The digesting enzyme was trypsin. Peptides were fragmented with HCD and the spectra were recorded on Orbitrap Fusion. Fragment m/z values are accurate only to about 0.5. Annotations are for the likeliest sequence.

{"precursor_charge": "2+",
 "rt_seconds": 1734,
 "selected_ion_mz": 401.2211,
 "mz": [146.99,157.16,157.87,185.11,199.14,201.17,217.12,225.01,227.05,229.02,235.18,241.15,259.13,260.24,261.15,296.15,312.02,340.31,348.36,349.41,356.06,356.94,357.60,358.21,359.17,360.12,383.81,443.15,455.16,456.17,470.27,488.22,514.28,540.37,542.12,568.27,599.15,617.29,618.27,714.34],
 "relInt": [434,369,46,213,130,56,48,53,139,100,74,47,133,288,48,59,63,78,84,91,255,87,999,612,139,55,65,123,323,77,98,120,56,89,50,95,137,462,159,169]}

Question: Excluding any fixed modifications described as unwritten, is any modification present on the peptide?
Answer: No, nothing to report.

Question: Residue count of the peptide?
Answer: Number of residues: 7.

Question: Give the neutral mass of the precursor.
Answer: Applying (m/z − 1.00728) × 2 yields 800.428 Da.

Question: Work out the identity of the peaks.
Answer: 146.99 y1, 260.24 y2, 359.17 y3, 488.22 y4, 617.29 y5, 714.34 y6, 357.60 y6^2+, 185.11 b2, 443.15 b4, 542.12 b5, 470.27 y4-18, 296.15 b3-18, 157.16 a2, 514.28 a5, 618.27 y5 13C

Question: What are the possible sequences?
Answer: SPEEVIK
Est. probability: 99%

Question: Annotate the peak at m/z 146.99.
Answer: At m/z 146.99 the ion is y1, which denotes the last residue (K), charge 1+.

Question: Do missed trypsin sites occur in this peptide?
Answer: Missed sites: 0.

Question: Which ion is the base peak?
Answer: The signal at m/z 357.60 corresponds to y6^2+, namely the last 6 residues (PEEVIK), charge 2+.

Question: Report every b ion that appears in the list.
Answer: b2, b4 and b5.